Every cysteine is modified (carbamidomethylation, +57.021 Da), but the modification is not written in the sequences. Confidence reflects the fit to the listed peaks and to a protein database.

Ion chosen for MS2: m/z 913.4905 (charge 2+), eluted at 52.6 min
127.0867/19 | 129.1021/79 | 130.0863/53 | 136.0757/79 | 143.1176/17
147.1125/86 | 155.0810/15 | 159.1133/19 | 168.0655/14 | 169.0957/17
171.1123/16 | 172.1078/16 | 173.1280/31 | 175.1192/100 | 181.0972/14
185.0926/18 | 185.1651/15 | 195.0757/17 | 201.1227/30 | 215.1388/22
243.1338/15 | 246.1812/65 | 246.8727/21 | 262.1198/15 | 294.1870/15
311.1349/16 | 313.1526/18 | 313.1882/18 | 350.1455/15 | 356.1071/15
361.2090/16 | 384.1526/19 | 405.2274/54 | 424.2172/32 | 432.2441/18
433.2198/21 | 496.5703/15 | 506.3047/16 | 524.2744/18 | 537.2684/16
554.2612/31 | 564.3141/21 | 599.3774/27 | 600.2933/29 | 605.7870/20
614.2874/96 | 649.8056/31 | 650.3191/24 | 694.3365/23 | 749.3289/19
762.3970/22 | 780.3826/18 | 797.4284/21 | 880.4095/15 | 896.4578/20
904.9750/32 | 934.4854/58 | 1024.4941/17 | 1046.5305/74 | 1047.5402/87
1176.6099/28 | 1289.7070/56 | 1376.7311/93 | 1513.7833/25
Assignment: QALHSLELHYQAFLR [very high]
PTMs: none; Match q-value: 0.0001; Protein: Plectin (PLEC, Q15149); Protein positions: 1061-1075; Organism: Homo sapiens; Order not fixed by the main ion series: Q1-L3, E7-L8, Y10-Q11, A12-L14
Assignments:
m/z 175.1192: y1
m/z 1376.7311: y11
m/z 136.0757: Y immonium
m/z 934.4854: y7
m/z 1289.7070: y10
m/z 904.9750: precursor-NH3^2
m/z 1176.6099: y9
m/z 1513.7833: y12
m/z 797.4284: y6
m/z 433.2198: b4-NH3
m/z 313.1882: b3
m/z 172.1078: a2
m/z 506.3047: y4
m/z 537.2684: b5

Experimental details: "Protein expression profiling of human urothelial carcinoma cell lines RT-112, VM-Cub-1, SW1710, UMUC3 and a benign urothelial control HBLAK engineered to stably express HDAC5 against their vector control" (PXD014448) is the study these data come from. Sample: Homo sapiens. Sample conditions: strain: UM-UC-3; material: cultured cells; genotype: HDAC5 overexpression (lentiviral); health: urothelial carcinoma; medium: DMEM GlutaMAX with 10% fetal calf serum. Cleavage enzyme: trypsin. MS2 spectra: HCD, acquired on Q Exactive.